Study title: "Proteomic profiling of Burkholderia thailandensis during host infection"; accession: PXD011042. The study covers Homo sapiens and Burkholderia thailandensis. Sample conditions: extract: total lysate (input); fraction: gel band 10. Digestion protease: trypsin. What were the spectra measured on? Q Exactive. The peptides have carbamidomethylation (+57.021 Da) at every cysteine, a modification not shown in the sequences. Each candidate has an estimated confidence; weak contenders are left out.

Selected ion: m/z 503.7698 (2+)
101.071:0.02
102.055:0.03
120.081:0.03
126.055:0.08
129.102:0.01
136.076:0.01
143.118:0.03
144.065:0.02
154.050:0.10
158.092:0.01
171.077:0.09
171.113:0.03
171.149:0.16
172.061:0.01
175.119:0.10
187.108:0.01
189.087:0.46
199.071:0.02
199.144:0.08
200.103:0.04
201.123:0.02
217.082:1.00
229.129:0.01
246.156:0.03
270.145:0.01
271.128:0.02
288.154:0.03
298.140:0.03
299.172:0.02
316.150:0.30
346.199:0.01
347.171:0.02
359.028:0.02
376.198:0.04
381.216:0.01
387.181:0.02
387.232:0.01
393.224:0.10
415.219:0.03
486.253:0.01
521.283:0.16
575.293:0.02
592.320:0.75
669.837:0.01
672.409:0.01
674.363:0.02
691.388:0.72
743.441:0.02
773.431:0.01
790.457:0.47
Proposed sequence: SEVVAQFAR
Conf.: confident, 99%
Modified residues: none | Molecular formula: C44H71N13O14 | Theoretical neutral mass: 1005.5243 Da | Cleavages seen: 7 of 8 | Protein match: Small ribosomal subunit protein uS15 (rpsO, Q2SZP0) | Location: 9-17 | Species: Burkholderia thailandensis | Observed mass: 1005.525 Da | Residues the ladder does not order: S1-E2
Labelled peaks:
175.12 y1
246.16 y2
393.22 y3
521.28 y4
592.32 y5
691.39 y6
346.20 y6(2+)
790.46 y7
217.08 b2
316.15 b3
415.22 b4
486.25 b5
158.09 y1-NH3
229.13 y2-NH3
376.20 y3-NH3
575.29 y5-NH3
674.36 y6-NH3
773.43 y7-NH3
199.07 b2-H2O
298.14 b3-H2O
189.09 a2
288.15 a3
143.12 VA-CO internal
171.11 VA internal
171.15 VV-CO internal
199.14 VV internal
200.10 AQ internal
299.17 VAQ internal
347.17 AQF internal
101.07 imm. Q
102.06 imm. E
120.08 imm. F